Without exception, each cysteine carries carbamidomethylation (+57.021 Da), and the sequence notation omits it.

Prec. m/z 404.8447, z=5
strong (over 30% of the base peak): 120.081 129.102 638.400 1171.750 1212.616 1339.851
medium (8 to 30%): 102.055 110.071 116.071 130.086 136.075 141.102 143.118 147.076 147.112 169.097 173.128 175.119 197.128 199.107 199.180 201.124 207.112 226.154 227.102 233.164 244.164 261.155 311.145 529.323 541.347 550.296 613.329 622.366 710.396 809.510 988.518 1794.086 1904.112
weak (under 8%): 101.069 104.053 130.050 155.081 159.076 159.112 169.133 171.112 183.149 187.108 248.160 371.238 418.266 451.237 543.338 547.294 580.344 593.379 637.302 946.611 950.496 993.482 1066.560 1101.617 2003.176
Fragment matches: 147.112 -> y1, 248.160 -> y2, 418.266 -> y4, 946.611 -> y9, 1171.750 -> y11, 1339.851 -> y13, 1794.086 -> y18, 227.102 -> b2, 129.102 -> y1-H2O, 130.086 -> y1-NH3, 116.071 -> y2-NH3^2, 201.124 -> y4-NH3^2, 199.107 -> a2, 102.055 -> immonium E
Possible identities:
1. PEPAKSAPAPKKGSKKAVTK (prob. 90%)
Modifications: none | Formula: C90H158N26O26 | Calculated monoisotopic mass: 2019.1841 Da | Precursor error: +1.5 ppm | Matched intensity: 33% | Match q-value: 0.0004 | Precursor neutral mass: 2019.187 Da

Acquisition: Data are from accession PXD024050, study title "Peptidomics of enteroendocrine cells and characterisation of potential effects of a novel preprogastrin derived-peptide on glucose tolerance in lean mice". Organism of origin: Mus musculus. Undigested sample; no protease applied. Data acquired on Q Exactive.